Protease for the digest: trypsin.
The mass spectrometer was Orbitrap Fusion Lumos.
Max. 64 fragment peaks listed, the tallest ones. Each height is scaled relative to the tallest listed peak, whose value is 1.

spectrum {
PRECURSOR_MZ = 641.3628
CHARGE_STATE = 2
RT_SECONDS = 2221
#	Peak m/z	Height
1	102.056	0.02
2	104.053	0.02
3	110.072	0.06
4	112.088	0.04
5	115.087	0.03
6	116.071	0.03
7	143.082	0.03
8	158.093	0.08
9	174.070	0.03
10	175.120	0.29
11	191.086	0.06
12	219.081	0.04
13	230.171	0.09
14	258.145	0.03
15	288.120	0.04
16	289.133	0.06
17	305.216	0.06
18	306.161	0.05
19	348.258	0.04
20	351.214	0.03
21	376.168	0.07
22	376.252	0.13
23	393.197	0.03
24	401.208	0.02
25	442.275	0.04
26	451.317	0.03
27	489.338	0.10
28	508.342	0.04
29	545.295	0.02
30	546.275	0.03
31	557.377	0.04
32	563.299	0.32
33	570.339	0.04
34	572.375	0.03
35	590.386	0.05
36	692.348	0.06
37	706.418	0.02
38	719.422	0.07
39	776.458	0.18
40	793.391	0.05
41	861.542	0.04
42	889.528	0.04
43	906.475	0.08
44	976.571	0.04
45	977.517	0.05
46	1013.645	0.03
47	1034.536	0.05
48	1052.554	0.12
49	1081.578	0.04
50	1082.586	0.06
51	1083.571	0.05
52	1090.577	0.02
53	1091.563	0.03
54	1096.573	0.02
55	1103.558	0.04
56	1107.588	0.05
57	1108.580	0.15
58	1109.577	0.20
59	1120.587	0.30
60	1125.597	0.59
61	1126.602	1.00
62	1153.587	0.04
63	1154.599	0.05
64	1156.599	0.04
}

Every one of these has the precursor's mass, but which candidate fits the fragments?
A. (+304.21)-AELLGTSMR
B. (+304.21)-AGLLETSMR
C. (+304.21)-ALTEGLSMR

C, i.e. (+304.21)-ALTEGLSMR. Counting the matched b and y ions gives 8 for A, 8 for B and 14 for C.

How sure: 99%
Fragment ions: y1 (175.120), y2 (306.161), y3 (393.197), y5 (563.299), y6 (692.348), y7 (793.391), y8 (906.475), b1 (376.252), b2 (489.338), b3 (590.386), b4 (719.422), b5 (776.458), b6 (889.528), b7 (976.571), y1-NH3 (158.093), y2-NH3 (289.133), y3-NH3 (376.168), y5-H2O (545.295), y5-NH3 (546.275), b3-H2O (572.375), a1 (348.258), a6 (861.542), internal GLS (258.145), internal TEG (288.120), internal LTEG (401.208), imm E (102.056), imm M (104.053), imm R-NH3 (112.088), cleaved tag (305.216)